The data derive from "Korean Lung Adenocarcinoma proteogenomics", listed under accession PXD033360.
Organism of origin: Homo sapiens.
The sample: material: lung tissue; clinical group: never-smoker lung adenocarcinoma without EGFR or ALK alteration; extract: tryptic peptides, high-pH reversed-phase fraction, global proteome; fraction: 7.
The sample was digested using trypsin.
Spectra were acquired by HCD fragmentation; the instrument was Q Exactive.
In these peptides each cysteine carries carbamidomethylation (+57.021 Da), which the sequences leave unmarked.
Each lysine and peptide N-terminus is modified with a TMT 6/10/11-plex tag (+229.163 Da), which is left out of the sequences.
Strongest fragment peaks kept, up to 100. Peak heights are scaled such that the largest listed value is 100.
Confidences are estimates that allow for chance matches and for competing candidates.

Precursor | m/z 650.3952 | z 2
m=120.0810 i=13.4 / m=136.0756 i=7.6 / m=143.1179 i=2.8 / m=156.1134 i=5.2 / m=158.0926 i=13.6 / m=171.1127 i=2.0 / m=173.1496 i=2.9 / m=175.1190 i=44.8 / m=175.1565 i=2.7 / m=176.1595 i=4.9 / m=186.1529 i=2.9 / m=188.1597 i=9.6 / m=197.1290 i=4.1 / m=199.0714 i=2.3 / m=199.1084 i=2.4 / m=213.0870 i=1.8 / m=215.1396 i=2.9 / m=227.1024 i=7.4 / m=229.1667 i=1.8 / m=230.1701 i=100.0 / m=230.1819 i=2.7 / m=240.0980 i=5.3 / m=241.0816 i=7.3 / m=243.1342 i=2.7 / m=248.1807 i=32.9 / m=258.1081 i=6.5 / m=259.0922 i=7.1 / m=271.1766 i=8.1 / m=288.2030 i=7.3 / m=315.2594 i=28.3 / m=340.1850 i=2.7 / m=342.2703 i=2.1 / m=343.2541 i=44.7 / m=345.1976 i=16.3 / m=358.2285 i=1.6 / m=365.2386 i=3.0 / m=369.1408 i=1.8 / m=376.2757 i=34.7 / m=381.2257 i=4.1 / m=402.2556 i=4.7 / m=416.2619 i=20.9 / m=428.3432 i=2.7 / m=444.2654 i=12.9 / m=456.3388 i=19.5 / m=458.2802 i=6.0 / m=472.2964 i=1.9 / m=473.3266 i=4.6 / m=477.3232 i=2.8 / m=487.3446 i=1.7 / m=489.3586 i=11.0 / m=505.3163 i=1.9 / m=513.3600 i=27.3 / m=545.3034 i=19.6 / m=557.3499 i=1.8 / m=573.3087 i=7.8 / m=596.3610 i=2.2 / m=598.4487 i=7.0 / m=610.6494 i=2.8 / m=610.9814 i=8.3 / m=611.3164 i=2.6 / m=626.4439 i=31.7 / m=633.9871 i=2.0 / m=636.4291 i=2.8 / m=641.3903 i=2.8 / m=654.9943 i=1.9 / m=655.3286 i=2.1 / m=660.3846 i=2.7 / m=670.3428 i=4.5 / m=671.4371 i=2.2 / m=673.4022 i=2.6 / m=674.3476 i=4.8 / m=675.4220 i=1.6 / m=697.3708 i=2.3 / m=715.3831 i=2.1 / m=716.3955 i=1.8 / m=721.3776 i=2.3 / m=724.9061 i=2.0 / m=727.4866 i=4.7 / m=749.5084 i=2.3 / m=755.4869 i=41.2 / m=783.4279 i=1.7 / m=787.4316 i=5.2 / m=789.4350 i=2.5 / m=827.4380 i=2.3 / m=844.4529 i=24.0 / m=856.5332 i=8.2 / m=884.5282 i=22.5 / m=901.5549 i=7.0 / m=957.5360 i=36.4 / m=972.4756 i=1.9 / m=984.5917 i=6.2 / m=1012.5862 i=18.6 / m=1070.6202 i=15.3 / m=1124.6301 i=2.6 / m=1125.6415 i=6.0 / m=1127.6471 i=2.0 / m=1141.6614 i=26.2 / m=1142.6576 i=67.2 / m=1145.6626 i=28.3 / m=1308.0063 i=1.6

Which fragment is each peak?
whole tag = 230.17, y1 = 175.12, b1 = 343.25, b5 = 755.49, y8 = 957.54, b4 = 626.44, a1 = 315.26, b3 = 513.36, y7 = 844.45, b6 = 884.53, y3 = 416.26, y4 = 545.30, b2 = 456.34, b7 = 1012.59, y1-NH3 = 158.09, a6 = 856.53, y2-NH3 = 271.18, y2 = 288.20, int(EE-H2O) = 241.08, int(EE) = 259.09, a4 = 598.45, int(EQ) = 258.11, a7 = 984.59, int(EQ-H2O) = 240.10, y6 = 787.43, y5 = 674.35, a5 = 727.49, int(LE-CO) = 215.14, parent-H2O++ = 641.39, int(LG-CO) = 143.12, int(LE) = 243.13, a2 = 428.34, int(LG) = 171.11

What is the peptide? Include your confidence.
1. LLGLEEQLR	99%

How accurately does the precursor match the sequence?
The m/z should be 650.3953 in theory, so the error is -0.2 ppm.